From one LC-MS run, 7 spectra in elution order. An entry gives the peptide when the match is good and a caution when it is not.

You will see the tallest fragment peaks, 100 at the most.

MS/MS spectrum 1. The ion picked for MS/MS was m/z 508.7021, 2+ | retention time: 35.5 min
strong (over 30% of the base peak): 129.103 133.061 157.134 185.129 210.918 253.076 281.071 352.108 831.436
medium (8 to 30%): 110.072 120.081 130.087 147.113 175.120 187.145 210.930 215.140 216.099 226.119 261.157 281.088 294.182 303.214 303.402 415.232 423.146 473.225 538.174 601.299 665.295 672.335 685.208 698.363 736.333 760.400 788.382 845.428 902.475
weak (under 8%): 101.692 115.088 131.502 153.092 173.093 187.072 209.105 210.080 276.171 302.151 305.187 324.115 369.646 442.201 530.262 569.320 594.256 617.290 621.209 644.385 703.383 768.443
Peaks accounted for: 147.113 (y1 +K), 261.157 (y2 +N), 594.256 (y5 +DM(ox)A), 665.295 (y6 +A), 736.333 (y7 +A), 281.071 (b2 +C(pyrocam)H), 352.108 (b3 +A), 423.146 (b4 +A), 538.174 (b5 +D), 685.208 (b6 +M(ox)), 129.103 (y1-H2O), 130.087 (y1-NH3), 415.232 (y4-CH4SO), 530.262 (y5-CH4SO), 601.299 (y6-CH4SO), 672.335 (y7-CH4SO), 621.209 (b6-CH4SO), 253.076 (a2), 324.115 (a3), 110.072 (H immonium)
Sequence: C(pyrocam)HAADM(ox)ANK
Probability: 0.75

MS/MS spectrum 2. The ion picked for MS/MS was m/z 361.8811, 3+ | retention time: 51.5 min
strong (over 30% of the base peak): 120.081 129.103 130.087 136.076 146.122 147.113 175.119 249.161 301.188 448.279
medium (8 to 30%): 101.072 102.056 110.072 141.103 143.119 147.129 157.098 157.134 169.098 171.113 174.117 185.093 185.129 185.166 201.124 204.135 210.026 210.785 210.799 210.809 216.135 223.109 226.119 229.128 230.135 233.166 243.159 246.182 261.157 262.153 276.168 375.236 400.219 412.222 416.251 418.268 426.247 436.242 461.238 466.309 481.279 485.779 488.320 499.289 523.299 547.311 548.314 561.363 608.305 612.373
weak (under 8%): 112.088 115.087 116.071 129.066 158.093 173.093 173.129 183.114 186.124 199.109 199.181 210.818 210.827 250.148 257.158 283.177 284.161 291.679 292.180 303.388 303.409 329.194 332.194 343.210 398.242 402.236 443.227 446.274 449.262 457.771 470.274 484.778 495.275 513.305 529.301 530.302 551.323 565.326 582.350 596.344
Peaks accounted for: 147.113 (y1 +K), 204.135 (y2 +G), 301.188 (y3 +P), 402.236 (y4 +T), 499.289 (y5 +P), 250.148 (y5²⁺), 612.373 (y6 +L), 457.771 (y9²⁺ +SSK), 169.098 (b2 +AP), 129.103 (y1-H2O), 130.087 (y1-NH3), 186.124 (y2-H2O), 283.177 (y3-H2O), 284.161 (y3-NH3), 481.279 (y5-H2O), 449.262 (y9-NH3²⁺), 332.194 (b7-H2O²⁺), 141.103 (a2)
Sequence: APSSKLPTPGK with an M+1 precursor
Probability: 0.99
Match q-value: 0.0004
Stretches of unproven order: A1-P2, S3-K5

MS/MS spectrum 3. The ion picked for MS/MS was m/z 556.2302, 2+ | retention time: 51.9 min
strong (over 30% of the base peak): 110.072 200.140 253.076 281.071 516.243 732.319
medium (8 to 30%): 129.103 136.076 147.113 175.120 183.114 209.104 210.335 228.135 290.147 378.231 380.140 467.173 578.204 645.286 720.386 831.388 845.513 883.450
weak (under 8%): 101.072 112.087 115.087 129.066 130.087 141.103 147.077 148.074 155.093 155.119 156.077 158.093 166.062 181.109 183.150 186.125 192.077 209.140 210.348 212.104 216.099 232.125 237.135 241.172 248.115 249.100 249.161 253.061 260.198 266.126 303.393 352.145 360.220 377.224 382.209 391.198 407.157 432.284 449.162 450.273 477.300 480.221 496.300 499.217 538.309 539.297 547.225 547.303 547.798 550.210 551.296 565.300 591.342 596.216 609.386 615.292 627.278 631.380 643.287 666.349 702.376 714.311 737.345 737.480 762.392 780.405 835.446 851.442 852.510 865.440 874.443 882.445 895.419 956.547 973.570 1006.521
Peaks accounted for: 175.120 (y1 +R), 290.147 (y2 +D), 516.243 (y4 +PE), 645.286 (y5 +E), 732.319 (y6 +S), 831.388 (y7 +V), 281.071 (b2 +C(pyrocam)H), 380.140 (b3 +V), 467.173 (b4 +S), 596.216 (b5 +E), 158.093 (y1-NH3), 499.217 (y4-NH3), 627.278 (y5-H2O), 714.311 (y6-H2O), 449.162 (b4-H2O), 578.204 (b5-H2O), 253.076 (a2), 352.145 (a3), 547.225 (prec-H2O²⁺), 209.140 (int HV-CO), 237.135 (int HV), 110.072 (H immonium), 112.087 (R-NH3 immonium)
Sequence: C(pyrocam)HVSEPEDR
Probability: 0.75

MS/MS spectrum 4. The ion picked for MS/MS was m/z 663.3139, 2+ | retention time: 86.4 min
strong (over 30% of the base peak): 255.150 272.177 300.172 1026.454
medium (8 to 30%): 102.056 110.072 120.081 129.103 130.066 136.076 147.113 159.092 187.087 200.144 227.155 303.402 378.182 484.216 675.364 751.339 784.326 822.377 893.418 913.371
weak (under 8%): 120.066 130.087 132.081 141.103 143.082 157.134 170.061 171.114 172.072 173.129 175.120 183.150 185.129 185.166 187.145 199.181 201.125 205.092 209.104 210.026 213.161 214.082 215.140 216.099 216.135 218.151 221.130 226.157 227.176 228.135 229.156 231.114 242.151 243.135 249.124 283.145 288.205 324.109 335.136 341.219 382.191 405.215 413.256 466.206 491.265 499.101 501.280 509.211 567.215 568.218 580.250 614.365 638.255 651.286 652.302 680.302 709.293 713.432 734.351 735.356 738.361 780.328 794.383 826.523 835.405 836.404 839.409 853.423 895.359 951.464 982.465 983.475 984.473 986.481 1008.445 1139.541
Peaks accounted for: 484.216 (y5), 784.326 (y8 +GQD), 913.371 (y9 +E), 1026.454 (y10 +L), 1139.541 (y11 +I), 300.172 (b2 +WI), 413.256 (b3 +L), 466.206 (y5-H2O), 709.293 (y7-H2O), 895.359 (y9-H2O), 1008.445 (y10-H2O), 272.177 (a2), 102.056 (E immonium), 110.072 (H immonium), 159.092 (W immonium)
Sequence: WILEGQDHAAAD
Probability: 0.85
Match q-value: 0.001
Stretches of unproven order: G5-D7, H8-D12

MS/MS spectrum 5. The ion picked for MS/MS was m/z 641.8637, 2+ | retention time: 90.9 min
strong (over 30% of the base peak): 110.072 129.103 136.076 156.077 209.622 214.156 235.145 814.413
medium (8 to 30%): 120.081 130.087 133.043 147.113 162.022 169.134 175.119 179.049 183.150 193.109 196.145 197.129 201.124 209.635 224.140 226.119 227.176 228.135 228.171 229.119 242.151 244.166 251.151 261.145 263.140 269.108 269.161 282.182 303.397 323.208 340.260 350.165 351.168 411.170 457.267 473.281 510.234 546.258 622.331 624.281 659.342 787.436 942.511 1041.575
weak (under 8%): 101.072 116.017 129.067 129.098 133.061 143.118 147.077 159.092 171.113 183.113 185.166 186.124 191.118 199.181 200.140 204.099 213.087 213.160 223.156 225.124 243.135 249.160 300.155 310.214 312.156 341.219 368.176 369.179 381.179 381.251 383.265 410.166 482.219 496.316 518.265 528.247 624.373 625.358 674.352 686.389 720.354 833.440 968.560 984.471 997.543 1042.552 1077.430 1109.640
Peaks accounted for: 156.077 (y1 +H), 269.161 (y2 +I), 814.413 (y7), 942.511 (y8 +K), 1041.575 (y9 +V), 242.151 (b2 +QI), 341.219 (b3 +V), 251.151 (y2-H2O), 224.140 (b2-H2O), 225.124 (b2-NH3), 323.208 (b3-H2O), 997.543 (b9-NH3), 1109.640 (b10-H2O), 101.072 (a1), 214.156 (a2), 312.156 (int PDV), 546.258 (int PDVSF), 659.342 (int PDVSFI), 110.072 (H immonium), 120.081 (F immonium)
Sequence: QIVKPDVSFIH
Probability: 0.99
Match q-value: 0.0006
Stretches of unproven order: Q1-I2, P5-F9

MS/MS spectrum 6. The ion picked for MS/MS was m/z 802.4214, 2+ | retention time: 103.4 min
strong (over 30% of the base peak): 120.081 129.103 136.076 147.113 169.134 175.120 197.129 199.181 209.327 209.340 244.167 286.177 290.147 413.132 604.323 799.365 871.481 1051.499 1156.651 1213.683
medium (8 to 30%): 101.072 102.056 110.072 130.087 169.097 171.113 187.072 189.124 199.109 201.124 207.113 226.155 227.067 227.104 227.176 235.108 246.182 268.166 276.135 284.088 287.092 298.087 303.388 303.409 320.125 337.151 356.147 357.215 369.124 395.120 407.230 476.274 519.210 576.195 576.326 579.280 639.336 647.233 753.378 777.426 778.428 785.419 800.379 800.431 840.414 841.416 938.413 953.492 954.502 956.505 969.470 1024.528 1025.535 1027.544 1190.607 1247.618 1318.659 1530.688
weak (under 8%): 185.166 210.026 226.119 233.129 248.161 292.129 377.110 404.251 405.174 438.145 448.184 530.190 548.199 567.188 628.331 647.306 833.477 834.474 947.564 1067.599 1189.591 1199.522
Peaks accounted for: 189.124 (y2 +VA), 286.177 (y3 +P), 357.215 (y4 +A), 1156.651 (y12), 320.125 (b3 +N(deam)GF), 448.184 (b4 +Q), 938.413 (b9), 1051.499 (b10 +L), 1247.618 (b12 +PV), 1318.659 (b13 +A), 171.113 (y2-H2O), 268.166 (y3-H2O), 292.129 (a3), 101.072 (Q immonium), 110.072 (H immonium), 120.081 (F immonium)
Sequence: N(deam)GFQPQGAHLPVAPVA
Probability: 0.80

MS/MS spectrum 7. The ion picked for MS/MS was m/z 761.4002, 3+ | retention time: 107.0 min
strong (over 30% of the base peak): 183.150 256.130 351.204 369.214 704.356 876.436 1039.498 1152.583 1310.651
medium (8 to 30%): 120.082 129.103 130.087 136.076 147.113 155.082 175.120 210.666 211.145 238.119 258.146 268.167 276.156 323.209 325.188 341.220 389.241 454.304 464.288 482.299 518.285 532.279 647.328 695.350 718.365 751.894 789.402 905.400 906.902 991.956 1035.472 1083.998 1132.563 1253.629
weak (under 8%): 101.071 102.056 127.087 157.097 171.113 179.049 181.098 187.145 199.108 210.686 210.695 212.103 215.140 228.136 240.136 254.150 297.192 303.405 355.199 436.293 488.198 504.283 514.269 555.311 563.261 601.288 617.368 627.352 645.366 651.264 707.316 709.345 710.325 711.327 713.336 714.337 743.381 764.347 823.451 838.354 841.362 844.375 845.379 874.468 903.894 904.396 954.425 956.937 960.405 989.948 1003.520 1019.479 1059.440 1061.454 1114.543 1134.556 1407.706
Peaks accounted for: 147.113 (y1 +K), 276.156 (y2 +E), 389.241 (y3 +I), 518.285 (y4 +E), 647.328 (y5 +E), 718.365 (y6 +A), 789.402 (y7 +A), 876.436 (y8 +S), 1039.498 (y9 +Y), 1152.583 (y10 +I), 1253.629 (y11 +T), 1310.651 (y12 +G), 1407.706 (y13 +P), 704.356 (y13²⁺), 1003.520 (b19²⁺), 129.103 (y1-H2O), 130.087 (y1-NH3), 258.146 (y2-H2O), 695.350 (y13-H2O²⁺), 751.894 (y14-H2O²⁺), 155.082 (b2-H2O), 743.381 (b7-H2O), 183.150 (int LP-CO), 187.145 (int TI-CO), 211.145 (int LP), 215.140 (int TI), 238.119 (int PGT-H2O), 256.130 (int PGT), 268.167 (int LPG), 369.214 (int LPGT), 436.293 (int PKLP), 532.279 (int PGTIY), 102.056 (E immonium), 136.076 (Y immonium)
Sequence: TAEPHPKLPGTIYSAAEEIEK with an M+1 precursor
Probability: 0.99
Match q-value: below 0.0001
Stretches of unproven order: T1-L8

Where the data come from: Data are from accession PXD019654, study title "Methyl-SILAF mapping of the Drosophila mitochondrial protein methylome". The material is from Drosophila melanogaster. Proteolysis: trypsin. Fragmentation was carried out by HCD.